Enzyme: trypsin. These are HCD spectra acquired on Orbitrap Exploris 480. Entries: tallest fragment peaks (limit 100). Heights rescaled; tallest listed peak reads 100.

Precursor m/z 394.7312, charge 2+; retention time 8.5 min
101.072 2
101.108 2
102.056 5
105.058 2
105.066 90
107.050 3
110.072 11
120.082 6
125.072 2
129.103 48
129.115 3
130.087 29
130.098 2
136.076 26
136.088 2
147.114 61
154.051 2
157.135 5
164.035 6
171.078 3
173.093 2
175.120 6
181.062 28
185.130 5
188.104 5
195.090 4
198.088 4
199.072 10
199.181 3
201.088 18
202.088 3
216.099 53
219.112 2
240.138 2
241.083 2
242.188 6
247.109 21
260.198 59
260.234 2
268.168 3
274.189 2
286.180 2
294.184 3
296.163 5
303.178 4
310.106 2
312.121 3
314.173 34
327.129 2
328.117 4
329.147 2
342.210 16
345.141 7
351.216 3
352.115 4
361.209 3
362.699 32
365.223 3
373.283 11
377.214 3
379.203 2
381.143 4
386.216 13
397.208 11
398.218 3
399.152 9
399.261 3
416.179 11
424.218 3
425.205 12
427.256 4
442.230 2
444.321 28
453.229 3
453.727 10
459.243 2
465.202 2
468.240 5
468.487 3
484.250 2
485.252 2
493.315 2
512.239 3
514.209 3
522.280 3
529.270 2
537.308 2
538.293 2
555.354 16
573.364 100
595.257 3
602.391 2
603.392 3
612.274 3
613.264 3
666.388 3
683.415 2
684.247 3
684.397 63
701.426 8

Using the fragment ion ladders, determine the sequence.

Converting the precursor at m/z 394.7312 (2+) to neutral mass gives 787.448 Da.

We read the y series from the C-terminus, starting from water plus a proton (19.018):
y1 147.114: +128.096 = K
y2 260.198: +113.084 = L/I
y3 373.283: +113.085 = L/I
y4 444.321: +71.038 = A
y5 573.364: +129.043 = E
y6 701.426: +128.062 = Q
The last y ion falls 87.03 short of MH+, which corresponds to S

b ladder (N-terminus first), start = proton (1.007):
b2 216.099: +215.092 = possibly N + T, or Q + S
b3 345.141: +129.042 = E
b4 416.179: +71.038 = A
MH+ - H2O - last b ion: 354.27 = a gap of unknown composition

The peptide SQEAIIK is the match, with a theoretical mass of 787.444 Da. The mass differences alone cannot distinguish L from I.

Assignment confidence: 99%
Matched peaks:
y1: 147.114
y2: 260.198
y3: 373.283
y4: 444.321
y5: 573.364
y6: 701.426
y6²⁺: 351.216
b2: 216.099
b3: 345.141
b4: 416.179
y1-H2O: 129.103
y1-NH3: 130.087
y2-H2O: 242.188
y5-H2O: 555.354
y6-H2O: 683.415
y6-NH3: 684.397
y6-H2O²⁺: 342.210
b2-H2O: 198.088
b2-NH3: 199.072
b3-H2O: 327.129
b3-NH3: 328.117
b4-NH3: 399.152
b5-NH3: 512.239
a2: 188.104
prec-NH3²⁺: 386.216
AI-CO internal: 157.135
EA-CO internal: 173.093
AI internal: 185.130
EA internal: 201.088
EAI-H2O internal: 296.163
EAI internal: 314.173
QEA internal: 329.147
EAII internal: 427.256
QEAI internal: 442.230
Imm-Q: 101.072
Imm-K: 101.108
Imm-E: 102.056